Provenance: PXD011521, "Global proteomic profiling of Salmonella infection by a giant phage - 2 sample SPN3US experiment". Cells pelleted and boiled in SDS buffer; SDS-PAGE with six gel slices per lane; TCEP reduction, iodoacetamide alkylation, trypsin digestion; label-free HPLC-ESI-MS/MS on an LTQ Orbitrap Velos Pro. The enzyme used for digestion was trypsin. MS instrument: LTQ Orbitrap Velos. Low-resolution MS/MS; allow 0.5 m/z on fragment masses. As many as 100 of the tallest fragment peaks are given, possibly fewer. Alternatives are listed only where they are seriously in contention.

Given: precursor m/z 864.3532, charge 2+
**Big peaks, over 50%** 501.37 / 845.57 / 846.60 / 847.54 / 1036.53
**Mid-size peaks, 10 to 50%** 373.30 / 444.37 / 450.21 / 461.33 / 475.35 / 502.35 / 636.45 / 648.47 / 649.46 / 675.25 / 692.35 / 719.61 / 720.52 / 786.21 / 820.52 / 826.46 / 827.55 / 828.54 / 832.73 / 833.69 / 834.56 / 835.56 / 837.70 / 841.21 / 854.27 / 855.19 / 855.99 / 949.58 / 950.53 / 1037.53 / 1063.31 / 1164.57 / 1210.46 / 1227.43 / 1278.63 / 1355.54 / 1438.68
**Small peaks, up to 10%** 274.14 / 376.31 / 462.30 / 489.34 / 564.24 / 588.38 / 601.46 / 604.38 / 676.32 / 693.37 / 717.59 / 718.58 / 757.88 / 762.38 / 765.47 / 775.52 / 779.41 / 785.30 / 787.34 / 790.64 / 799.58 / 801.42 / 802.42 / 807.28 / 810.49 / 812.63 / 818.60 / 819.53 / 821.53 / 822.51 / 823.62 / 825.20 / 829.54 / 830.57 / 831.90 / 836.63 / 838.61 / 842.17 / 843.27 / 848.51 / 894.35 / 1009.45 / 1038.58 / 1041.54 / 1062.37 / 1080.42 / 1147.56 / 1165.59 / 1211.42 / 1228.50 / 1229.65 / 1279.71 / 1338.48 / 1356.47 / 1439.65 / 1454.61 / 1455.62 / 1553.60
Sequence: C(+57.02)EC(+57.02)NQSDDAFGAVVR (prob. 0.99)
Formula: C68H106N22O27S2
Monoisotopic mass: 1726.7039 Da
Mass error: -7.0 ppm
Backbone bonds with an ion: 13 of 14
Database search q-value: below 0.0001
Neutral mass: 1726.692 Da
Order taken from the database: C1-E2
Matched peaks: y5 501.37; y10 1036.53; precursor-H2O++ 855.19; y6 648.47; y7 719.61; y10 isotope 1037.53; y3 373.30; y8 834.56; y9 949.58; b5 692.35; b5-NH3 675.25; y6 isotope 649.46; b10 1227.43; y5 isotope 502.35; y12 1278.63; y8 isotope 835.56; y11 1164.57; b12 1355.54; b3 450.21; y13 1438.68; y4 444.37; y9 isotope 950.53; y9++ 475.35; b9-NH3 1063.31; b10-NH3 1210.46; y12 isotope 1279.71; y13 isotope 1439.65; y2 274.14; b6-NH3 762.38; b10 isotope 1228.50; b7 894.35; b12 isotope 1356.47; y11 isotope 1165.59; b13 1454.61; b5-NH3 isotope 676.32; b14 1553.60; b9 1080.42; b12-NH3 1338.48; b5 isotope 693.37; b13 isotope 1455.62; b6 779.41; b4 564.24; y11-NH3 1147.56; b8 1009.45; b10-NH3 isotope 1211.42; b9-H2O 1062.37